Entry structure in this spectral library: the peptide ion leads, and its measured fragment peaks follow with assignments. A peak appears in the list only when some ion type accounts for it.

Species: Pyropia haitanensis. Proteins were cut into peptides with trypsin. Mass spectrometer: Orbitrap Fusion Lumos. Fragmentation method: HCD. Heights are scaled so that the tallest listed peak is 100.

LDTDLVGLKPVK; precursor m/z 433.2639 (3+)
129.1019 45 y1-H2O
130.0859 11 y1-NH3
147.1125 22 y1
201.1235 36 a2
229.1189 28 b2
314.1002 34 int DTD-H2O
325.2268 7 y3-H2O
330.1676 19 b3
332.1106 48 int DTD
343.2361 80 y3
370.7568 6 y7++
427.1854 8 b4-H2O
427.3032 6 y8++
445.1951 20 b4
471.3339 17 y4
641.4374 100 y6
740.5080 60 y7
853.5909 21 y8
Chance of being right: 0.99

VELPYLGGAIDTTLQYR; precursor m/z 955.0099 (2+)
201.1249 10 a2
229.1187 35 b2
374.2090 20 int LPY
466.2361 11 y3
781.4133 19 y6
896.4601 23 y7
1009.5508 15 y8
1137.6051 30 y10
1194.6163 100 y11
1307.6949 52 y12
1470.7382 12 y13
1550.7710 20 y14-NH3
1567.7994 31 y14
Chance of being right: 0.99

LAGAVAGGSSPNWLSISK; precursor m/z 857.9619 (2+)
157.1330 14 a2
185.1281 29 b2
200.1042 17 int AGA
212.1037 15 int PN
228.1358 24 int GAV
234.1455 16 y2
242.1503 84 b3
285.1944 49 a4
299.1717 33 int AGAV
313.1891 72 b4
347.2286 11 y3
412.2605 19 b5
434.2594 38 y4
547.3462 23 y5
598.3017 16 int PNWLS
711.3795 10 int PNWLSI
733.4337 14 y6
944.5240 54 y8
1118.5908 17 y10
1175.6279 29 y11
1232.6278 100 y12
1303.6654 84 y13
Chance of being right: 0.99

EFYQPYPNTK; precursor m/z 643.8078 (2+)
120.0794 18 immonium F
136.0743 66 immonium Y
147.1116 4 y1
212.1013 7 int PN
233.1280 4 int PY-CO
248.1586 6 y2
249.1227 39 a2
259.1071 9 b2-H2O
261.1223 4 int PY
277.1176 28 b2
292.1291 20 int YQ
313.1486 8 int PNT
345.1779 3 y3-NH3
362.2006 3 y3
415.2162 6 y7-H2O++
422.1732 9 b3-H2O
440.1866 4 b3
441.2427 8 y4-H2O
442.2322 9 y4-NH3
459.2577 98 y4
604.3202 3 y5-H2O
622.3208 15 y5
701.3540 5 y6-H2O
719.3748 100 y6
829.4217 9 y7-H2O
830.4118 28 y7-NH3
1010.4998 9 y8
Chance of being right: 0.99